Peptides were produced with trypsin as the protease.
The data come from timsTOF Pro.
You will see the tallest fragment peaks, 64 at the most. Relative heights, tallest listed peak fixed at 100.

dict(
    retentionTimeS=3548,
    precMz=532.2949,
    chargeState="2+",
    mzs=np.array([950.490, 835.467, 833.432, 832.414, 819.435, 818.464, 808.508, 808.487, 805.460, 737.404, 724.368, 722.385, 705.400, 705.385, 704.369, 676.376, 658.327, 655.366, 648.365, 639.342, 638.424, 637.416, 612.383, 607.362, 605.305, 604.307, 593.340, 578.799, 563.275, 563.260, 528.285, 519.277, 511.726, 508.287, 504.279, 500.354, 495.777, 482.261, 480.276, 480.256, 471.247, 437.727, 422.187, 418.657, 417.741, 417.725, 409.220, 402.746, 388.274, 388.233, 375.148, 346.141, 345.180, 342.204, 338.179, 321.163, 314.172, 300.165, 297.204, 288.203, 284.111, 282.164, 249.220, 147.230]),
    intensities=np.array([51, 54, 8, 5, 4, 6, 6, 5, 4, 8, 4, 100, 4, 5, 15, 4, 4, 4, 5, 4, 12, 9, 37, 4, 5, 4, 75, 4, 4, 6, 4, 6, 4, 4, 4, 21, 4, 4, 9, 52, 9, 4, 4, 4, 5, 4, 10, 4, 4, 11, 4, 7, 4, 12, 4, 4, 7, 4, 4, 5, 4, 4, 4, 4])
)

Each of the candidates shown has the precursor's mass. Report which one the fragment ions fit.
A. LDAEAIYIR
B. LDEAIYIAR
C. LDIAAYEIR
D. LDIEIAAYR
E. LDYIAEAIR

Option D, LDIEIAAYR. Matches (b and y ions) = 3 for A, 2 for B, 5 for C, 10 for D and 3 for E.

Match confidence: 0.99
Fragment assignments: y6 (722.385) | y5 (593.340) | y7 (835.467) | y4 (480.256) | y8 (950.490) | y6-H2O (704.369) | b3 (342.204) | y3 (409.220) | b4 (471.247) | internal EIA (314.172) | b6 (655.366) | y2 (338.179)